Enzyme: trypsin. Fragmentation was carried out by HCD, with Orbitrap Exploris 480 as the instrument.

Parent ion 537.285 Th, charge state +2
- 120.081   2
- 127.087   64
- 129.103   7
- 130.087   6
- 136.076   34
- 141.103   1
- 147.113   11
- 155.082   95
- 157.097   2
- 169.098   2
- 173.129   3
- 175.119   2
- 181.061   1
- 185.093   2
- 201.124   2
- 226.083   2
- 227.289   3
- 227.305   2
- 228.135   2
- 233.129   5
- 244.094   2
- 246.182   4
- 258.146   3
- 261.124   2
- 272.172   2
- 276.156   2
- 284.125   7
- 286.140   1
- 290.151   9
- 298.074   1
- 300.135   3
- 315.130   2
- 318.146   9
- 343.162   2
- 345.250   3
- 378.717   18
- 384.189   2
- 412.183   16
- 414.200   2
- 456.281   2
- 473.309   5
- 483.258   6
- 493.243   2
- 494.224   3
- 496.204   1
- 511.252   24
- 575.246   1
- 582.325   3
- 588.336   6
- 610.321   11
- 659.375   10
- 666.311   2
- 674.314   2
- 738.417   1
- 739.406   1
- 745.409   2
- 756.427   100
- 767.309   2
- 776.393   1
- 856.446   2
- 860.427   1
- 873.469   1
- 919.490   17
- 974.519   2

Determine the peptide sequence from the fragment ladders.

The neutral mass calculated from the precursor m/z 537.285 and charge 2+ is 1072.555 Da.

y ions, from the C-terminus, starting at water plus a proton (19.018):
y1 147.113: +128.095 = K
y2 246.182: +99.069 = V
y3 345.250: +99.068 = V
y4 473.309: +128.059 = Q
y5 588.336: +115.027 = D
y6 659.375: +71.039 = A
y7 756.427: +97.052 = P
y8 919.490: +163.063 = Y
MH+ - last y ion: 154.07 = tentatively G + P, order unknown

b series, N-terminal residue first, counted from a proton (1.007):
b2 155.082: +154.075 = tentatively G + P, order unknown
b3 318.146: +163.064 = Y

What the steps support is <154.075>YPADQVVK; they leave the rest open.

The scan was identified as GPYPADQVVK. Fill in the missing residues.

154.075 = GP (calculated 154.074)
Total: 1072.555 Da calculated, 1072.555 Da from the precursor.

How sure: confident, 99%
Peak labels: 756.427 -> y7; 155.082 -> b2; 127.087 -> a2; 136.076 -> imm. Y; 511.252 -> internal-PADQV; 378.717 -> y7^2; 919.490 -> y8; 412.183 -> internal-PADQ; 147.113 -> y1; 610.321 -> internal-PADQVV; 659.375 -> y6; 290.151 -> a3; 318.146 -> b3; 284.125 -> internal-PAD; 129.103 -> y1-H2O; 588.336 -> y5; 130.087 -> y1-NH3; 233.129 -> internal-PY-CO; 473.309 -> y4; 246.182 -> y2; 300.135 -> b3-H2O; 345.250 -> y3; 169.098 -> internal-PA; 244.094 -> internal-DQ; 456.281 -> y4-NH3; 228.135 -> internal-QV; 315.130 -> internal-ADQ; 343.162 -> internal-DQV; 414.200 -> internal-ADQV; 261.124 -> internal-PY; 738.417 -> y7-H2O; 141.103 -> internal-PA-CO; 739.406 -> y7-NH3